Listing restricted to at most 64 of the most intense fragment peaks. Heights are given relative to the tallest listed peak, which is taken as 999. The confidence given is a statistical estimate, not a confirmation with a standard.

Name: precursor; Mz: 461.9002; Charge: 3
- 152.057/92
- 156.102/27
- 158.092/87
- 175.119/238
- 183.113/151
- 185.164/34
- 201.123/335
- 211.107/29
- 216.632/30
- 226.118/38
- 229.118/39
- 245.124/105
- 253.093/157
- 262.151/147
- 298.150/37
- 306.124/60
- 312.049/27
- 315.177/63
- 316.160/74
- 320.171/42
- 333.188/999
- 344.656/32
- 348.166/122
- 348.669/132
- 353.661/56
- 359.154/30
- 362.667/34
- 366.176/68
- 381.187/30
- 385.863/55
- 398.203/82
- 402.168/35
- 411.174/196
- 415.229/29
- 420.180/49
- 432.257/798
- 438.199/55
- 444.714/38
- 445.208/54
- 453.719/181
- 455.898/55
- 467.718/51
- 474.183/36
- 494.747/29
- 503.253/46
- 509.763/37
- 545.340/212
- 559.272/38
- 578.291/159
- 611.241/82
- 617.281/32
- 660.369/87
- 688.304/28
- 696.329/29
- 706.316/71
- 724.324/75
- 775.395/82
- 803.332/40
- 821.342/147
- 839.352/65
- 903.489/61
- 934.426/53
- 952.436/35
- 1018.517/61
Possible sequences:
- EVHDKDDLVASR: 0.99
Mods: none
Calculated monoisotopic mass: 1382.6790 Da
Precursor error: -0.2 ppm
Intensity explained: 78%
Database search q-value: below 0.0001
Protein match: Transcription elongation factor (SPO3133, Q5LNS0)
Species: Ruegeria pomeroyi
Neutral mass: 1382.679 Da
Annotated peaks:
- 158.092: y1-NH3
- 175.119: y1
- 201.123: a2
- 211.107: b2-H2O
- 216.632: y4++
- 229.118: b2
- 245.124: y2-NH3
- 253.093: int(HD)
- 262.151: y2
- 315.177: y3-H2O
- 316.160: y3-NH3
- 333.188: y3
- 348.166: b3-H2O
- 353.661: b6-H2O++
- 359.154: int(DKD)
- 362.667: b6++
- 366.176: b3
- 381.187: int(HDK)
- 385.863: y10+++
- 411.174: b7-H2O++
- 415.229: y4-NH3
- 420.180: b7++
- 432.257: y4
- 455.898: prec-H2O+++
- 467.718: b8-H2O++
- 474.183: int(DKDD)
- 509.763: y9++
- 545.340: y5
- 578.291: y10++
- 660.369: y6
- 696.329: a6
- 706.316: b6-H2O
- 724.324: b6
- 775.395: y7
- 821.342: b7-H2O
- 839.352: b7
- 903.489: y8
- 934.426: b8-H2O
- 952.436: b8
- 1018.517: y9

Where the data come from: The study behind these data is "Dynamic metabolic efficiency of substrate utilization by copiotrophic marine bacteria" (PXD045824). The study's record names Alteromonas macleodii and Ruegeria pomeroyi DSS-3. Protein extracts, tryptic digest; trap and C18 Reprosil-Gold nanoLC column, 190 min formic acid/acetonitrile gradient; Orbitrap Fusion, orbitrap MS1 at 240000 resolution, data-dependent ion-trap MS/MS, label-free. Sample conditions: strain: DSS-3; material: cells; medium: glucose + acetate. Digestion of the proteins employed trypsin. Instrument = Orbitrap Fusion.